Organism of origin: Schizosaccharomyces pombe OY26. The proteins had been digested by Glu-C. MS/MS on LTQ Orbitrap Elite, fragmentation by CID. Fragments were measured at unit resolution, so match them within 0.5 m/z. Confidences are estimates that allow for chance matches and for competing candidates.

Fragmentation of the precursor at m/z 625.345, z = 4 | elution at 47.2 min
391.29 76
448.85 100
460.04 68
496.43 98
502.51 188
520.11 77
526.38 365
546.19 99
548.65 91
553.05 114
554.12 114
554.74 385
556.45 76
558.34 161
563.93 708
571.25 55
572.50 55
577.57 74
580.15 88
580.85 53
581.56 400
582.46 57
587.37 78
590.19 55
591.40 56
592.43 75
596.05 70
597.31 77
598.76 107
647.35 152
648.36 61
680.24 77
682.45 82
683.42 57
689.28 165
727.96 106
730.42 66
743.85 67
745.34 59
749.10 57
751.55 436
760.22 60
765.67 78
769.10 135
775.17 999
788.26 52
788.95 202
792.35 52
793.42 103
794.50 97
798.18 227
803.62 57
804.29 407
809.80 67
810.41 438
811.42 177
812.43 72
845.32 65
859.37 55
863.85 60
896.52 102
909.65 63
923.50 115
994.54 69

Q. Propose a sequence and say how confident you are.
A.
1. RGVIQKVDQHSKQAIYTRAAASA, probability 99%

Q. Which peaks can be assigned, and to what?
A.
y6+ 546.19
y7+ 647.35
y8+ 810.41
y9+ 923.50
y10+ 994.54
b6+ 682.45
b7++ 391.29
b8+ 896.52
b8++ 448.85
b10++ 581.56
b12++ 689.28
b13+++ 502.51
b15+++ 563.93
b21+++ 775.17
a5+ or b14+++ 526.38
y7+ iso1 648.36
y8+ iso1 811.42